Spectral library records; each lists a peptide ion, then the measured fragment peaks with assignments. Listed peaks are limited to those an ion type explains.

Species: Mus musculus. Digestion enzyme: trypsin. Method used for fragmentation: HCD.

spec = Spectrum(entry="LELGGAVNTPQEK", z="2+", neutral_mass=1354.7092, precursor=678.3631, ms2=[(501.268,100,"y4"),(1000.509,84,"y10"),(243.134,69,"b2"),(215.139,54,"a2"),(716.361,44,"y6"),(1113.589,37,"y11"),(815.430,33,"y7"),(943.493,30,"y9"),(602.319,24,"y5"),(886.469,13,"y8"),(129.102,8,"y1-H2O"),(355.163,8,"PQE internal"),(299.171,7,"LGGA internal"),(228.137,6,"LGG internal")])
Confidence in the match: 0.99